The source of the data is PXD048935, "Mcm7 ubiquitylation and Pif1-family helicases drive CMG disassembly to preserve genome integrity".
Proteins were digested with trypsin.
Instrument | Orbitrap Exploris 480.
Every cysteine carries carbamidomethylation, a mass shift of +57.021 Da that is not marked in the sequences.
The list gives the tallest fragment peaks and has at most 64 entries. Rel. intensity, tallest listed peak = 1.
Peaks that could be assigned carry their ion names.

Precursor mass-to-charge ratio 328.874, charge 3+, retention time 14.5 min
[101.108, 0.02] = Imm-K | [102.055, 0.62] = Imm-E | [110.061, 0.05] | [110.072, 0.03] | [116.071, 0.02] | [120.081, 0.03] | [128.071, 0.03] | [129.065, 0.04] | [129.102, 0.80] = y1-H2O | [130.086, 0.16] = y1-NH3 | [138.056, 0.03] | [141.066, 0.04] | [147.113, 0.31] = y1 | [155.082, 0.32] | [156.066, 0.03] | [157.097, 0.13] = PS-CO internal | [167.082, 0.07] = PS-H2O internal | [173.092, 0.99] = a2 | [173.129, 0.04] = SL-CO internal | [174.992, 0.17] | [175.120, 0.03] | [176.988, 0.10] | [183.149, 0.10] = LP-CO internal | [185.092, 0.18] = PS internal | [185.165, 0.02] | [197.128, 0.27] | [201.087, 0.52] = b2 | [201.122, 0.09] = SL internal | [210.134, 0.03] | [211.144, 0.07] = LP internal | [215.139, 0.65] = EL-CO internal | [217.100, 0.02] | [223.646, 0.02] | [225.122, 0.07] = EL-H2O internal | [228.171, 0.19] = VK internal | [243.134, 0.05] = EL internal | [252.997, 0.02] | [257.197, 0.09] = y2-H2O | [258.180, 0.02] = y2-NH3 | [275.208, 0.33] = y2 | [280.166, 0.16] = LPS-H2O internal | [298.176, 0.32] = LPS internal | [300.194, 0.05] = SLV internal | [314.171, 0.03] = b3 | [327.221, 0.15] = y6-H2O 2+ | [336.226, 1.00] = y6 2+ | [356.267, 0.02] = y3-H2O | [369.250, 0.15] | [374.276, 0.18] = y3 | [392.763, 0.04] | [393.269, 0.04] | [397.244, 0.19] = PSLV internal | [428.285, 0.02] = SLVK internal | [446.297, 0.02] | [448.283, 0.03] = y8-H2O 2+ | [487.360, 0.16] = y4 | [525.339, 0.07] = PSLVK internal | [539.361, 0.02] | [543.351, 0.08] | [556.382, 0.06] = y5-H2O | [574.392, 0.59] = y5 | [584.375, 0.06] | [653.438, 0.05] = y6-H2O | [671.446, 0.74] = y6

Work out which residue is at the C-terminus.
Residue: lysine (K).

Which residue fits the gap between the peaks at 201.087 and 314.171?
A residue mass of 113.084, that of leucine or isoleucine (L/I), matches the observed gap of 113.084.

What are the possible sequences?
AELPSLVKK
Confidence: near certain, 99%